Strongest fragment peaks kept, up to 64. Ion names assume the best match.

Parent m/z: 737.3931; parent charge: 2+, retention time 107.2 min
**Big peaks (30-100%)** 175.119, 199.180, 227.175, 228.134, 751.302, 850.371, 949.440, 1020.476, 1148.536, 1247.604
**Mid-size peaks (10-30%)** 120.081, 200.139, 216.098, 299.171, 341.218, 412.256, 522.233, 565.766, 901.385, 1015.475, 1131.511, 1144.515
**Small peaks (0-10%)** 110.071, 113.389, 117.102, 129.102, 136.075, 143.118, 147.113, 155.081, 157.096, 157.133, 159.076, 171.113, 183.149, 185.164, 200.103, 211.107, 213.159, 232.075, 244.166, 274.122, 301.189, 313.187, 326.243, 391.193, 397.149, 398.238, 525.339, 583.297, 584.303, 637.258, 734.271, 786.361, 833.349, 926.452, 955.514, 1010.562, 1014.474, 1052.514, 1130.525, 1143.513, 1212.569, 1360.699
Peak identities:
mz,ion
1020.476,y9
227.175,b2
850.371,y7
199.180,a2
949.440,y8
1148.536,y10
228.134,internal VQ
175.119,y1
751.302,y6
1247.604,y11
299.171,internal VQA
522.233,y4
1131.511,y10-NH3
341.218,internal LVQ
565.766,y10-H2O++
412.256,internal LVQA
200.139,internal VQ-CO
637.258,y5
326.243,b3
200.103,internal QA
525.339,b5
143.118,internal AV-CO
213.159,internal LV
171.113,internal AV
185.164,internal LV-CO
1130.525,y10-H2O
398.238,internal VQAV
391.193,y3
313.187,internal VVN
734.271,y6-NH3
1360.699,y12
833.349,y7-NH3
Call: ILVQAVVNDMTDR
Posterior probability: 0.99
Other candidates: none
Modifications: none
Formula: C62H108N18O21S
Mass error: +4.0 ppm
Explained intensity: 80%
Cleavages seen: 11 of 12
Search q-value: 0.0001
Protein's organism: Mus musculus
Precursor neutral mass: 1472.772 Da
Order not fixed by the main ion series: T11-D12

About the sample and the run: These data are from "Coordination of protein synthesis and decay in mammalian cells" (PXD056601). The sample derives from Mus musculus. Cleaved with trypsin. Run on Orbitrap Exploris 480, fragmented with HCD.